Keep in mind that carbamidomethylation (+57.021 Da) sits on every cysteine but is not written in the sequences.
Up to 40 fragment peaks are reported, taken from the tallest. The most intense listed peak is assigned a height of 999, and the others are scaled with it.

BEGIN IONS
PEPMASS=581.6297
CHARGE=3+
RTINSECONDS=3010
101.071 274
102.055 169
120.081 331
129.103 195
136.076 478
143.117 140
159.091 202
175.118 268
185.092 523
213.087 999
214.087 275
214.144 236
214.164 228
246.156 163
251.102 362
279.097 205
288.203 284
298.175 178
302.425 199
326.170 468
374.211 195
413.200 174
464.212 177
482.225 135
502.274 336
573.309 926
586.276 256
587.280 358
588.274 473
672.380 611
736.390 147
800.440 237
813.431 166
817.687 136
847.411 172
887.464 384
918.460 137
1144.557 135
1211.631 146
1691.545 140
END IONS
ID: (+26.02)-DALSSVQESQVAQQAR
Confidence: 90%
Mods: an acetaldehyde adduct on the N-terminus; Precursor error: +4.5 ppm; Bond coverage: 12 of 15; Observed mass: 1741.867 Da; Residues whose order the peaks leave open: D1-A2, S5-V6, Q7-E8
Fragment assignments: {"213.087": "b2", "573.309": "y5", "672.380": "y6", "185.092": "a2", "326.170": "b3", "887.464": "y8", "502.274": "y4", "101.071": "Q immonium", "175.118": "y1", "800.440": "y7", "374.211": "y3", "298.175": "a3", "413.200": "b4", "102.055": "E immonium", "246.156": "y2", "482.225": "b5-18", "1144.557": "y10"}

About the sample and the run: This one is from Homo sapiens. Sample details: material: synovial fluid; clinical group: knee osteoarthritis. Enzyme: trypsin. Instrument used: Q Exactive HF-X. Fragmentation used: HCD.